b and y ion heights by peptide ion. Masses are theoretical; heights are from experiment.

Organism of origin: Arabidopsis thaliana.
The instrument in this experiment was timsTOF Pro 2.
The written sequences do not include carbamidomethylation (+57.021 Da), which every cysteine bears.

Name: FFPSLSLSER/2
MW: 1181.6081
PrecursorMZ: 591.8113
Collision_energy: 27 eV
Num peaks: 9
295.144 26 b2
391.194 45 y3
591.310 100 y5
592.313 43 b5
704.394 62 y6
791.426 73 y7
792.429 61 b7
888.479 71 y8
1035.547 32 y9

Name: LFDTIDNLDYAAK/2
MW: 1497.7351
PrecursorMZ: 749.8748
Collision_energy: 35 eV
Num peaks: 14
289.187 82 y3
376.187 100 b3
452.250 42 y4
477.234 46 b4
567.277 42 y5
590.318 54 b5
680.361 75 y6
794.404 57 y7
819.388 33 b7
909.431 54 y8
1022.515 35 y9
1123.563 48 y10
1238.590 29 y11
1385.658 21 y12

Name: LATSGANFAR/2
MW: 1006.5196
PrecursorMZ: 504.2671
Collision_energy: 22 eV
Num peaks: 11
246.156 71 y2
286.176 49 b3
373.208 9 b4
393.224 29 y3
501.267 47 b6
507.267 52 y4
578.305 73 y5
635.326 100 y6
722.358 93 y7
823.406 95 y8
894.443 17 y9